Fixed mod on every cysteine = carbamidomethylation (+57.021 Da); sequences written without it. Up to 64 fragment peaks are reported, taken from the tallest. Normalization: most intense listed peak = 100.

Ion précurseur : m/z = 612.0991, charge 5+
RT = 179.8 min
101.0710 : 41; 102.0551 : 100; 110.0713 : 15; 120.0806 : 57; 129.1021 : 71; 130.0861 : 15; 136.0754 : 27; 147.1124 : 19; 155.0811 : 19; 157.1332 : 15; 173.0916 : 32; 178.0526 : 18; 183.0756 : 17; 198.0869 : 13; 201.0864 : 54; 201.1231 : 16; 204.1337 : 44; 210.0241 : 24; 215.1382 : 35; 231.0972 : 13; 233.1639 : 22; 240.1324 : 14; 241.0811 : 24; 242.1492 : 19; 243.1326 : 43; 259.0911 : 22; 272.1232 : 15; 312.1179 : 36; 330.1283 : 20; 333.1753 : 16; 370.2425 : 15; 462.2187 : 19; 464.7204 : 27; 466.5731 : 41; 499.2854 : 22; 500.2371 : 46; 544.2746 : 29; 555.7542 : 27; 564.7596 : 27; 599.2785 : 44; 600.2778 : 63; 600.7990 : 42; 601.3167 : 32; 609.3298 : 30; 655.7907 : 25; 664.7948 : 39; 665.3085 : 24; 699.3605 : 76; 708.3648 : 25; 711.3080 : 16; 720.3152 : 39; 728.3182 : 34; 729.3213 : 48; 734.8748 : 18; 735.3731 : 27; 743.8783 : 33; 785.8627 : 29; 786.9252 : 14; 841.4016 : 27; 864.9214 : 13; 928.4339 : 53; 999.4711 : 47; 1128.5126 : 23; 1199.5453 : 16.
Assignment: KQLEAEKMELQSALEEAEASLEHEEGK
Reliability: confident, 99%
Mods: none; Formula: C128H210N34O50S; Mass error: -2.1 ppm; From protein: Myosin-7 (MYH7, P12883); Position in protein: 1531-1557; Protein's organism: Homo sapiens; Measured neutral mass: 3055.459 Da; Residues the ladder does not order: K1-L3, A5-E6, K7-E9, L10-S12
Ions assigned: 101.0710 is Imm-Q | 102.0551 is Imm-E | 110.0713 is Imm-H | 120.0806 is b2-H2O++ | 129.1021 is y1-H2O+ | 130.0861 is y1-NH3+ | 147.1124 is y1+ | 173.0916 is internal-EA-CO | 183.0756 is internal-EA-H2O | 201.0864 is internal-EA | 201.1231 is internal-SL | 204.1337 is y2+ | 215.1382 is internal-LE-CO | 231.0972 is internal-EE-CO | 240.1324 is b2-NH3+ | 241.0811 is internal-EE-H2O | 242.1492 is internal-QL | 243.1326 is internal-LE | 259.0911 is internal-EE | 272.1232 is internal-AEA | 312.1179 is internal-EAE-H2O | 330.1283 is internal-EAE | 333.1753 is y3+ | 370.2425 is b3+ | 462.2187 is y4+ | 464.7204 is y8++ | 499.2854 is b4+ | 500.2371 is y9++ | 544.2746 is b9++ | 555.7542 is y10-H2O++ | 564.7596 is y10++ | 599.2785 is y5+ | 600.2778 is y11++ | 655.7907 is y12-H2O++ | 664.7948 is y12++ | 699.3605 is b6+ | 708.3648 is b12++ | 720.3152 is y13-H2O++ | 728.3182 is y6+ | 729.3213 is y13++ | 734.8748 is b13-H2O++ | 735.3731 is b13-NH3++ | 743.8783 is b13++ | 785.8627 is y14++ | 841.4016 is y7+ | 928.4339 is y8+ | 999.4711 is y9+ | 1128.5126 is y10+ | 1199.5453 is y11+

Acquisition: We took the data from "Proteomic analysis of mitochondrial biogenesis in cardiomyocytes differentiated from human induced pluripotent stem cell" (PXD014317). Organisms in this study: Homo sapiens and Mus musculus. Sample conditions: material: iPSC-derived cardiomyocytes; time: day 105 of differentiation; extract: mitochondria-enriched protein extract. The peptides come from proteins digested with trypsin. Instrument for these spectra: Q Exactive.